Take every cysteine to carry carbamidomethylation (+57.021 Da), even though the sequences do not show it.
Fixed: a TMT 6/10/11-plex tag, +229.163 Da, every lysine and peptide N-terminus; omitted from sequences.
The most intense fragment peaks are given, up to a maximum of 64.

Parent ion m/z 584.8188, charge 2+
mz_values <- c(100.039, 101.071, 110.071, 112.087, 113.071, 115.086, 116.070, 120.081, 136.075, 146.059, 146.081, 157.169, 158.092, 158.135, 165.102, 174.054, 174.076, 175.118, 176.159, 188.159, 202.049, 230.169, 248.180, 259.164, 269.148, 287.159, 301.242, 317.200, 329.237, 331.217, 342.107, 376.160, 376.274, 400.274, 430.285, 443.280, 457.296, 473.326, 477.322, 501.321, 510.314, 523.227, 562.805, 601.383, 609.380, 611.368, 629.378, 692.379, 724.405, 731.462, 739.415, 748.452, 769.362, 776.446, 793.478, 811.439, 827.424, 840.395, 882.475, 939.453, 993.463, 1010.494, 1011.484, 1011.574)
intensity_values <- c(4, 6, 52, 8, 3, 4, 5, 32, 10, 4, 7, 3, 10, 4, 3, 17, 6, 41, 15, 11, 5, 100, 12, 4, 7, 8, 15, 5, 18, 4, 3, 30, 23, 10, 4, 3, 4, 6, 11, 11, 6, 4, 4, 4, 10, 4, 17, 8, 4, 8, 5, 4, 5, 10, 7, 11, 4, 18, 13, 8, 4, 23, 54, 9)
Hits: {"VATQFW(diox)R": 0.90}
Mods: dioxidation on W6; Mass error: -0.8 ppm; Explained intensity: 46%; Bond coverage: 6 of 6; From protein: Protein disulfide-isomerase (NEMVEDRAFT_v1g193399, A7STM8); Residues: 427-433
Marked peaks: 101.071 imm. Q, 112.087 imm. R-NH3, 120.081 imm. F, 158.092 y1-NH3, 175.118 y1, 230.169 cleaved tag, 301.242 a1, 329.237 b1, 376.160 y2-NH3, 400.274 b2, 473.326 a3, 501.321 b3, 523.227 y3-NH3, 601.383 a4, 611.368 b4-H2O, 629.378 b4, 748.452 a5, 769.362 y5, 776.446 b5, 840.395 y6

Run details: Taxon: Nematostella vectensis. Sample details: material: decellularized mesoglea (extracellular matrix). Proteolytic enzyme: trypsin. Instrument for these spectra: Q Exactive.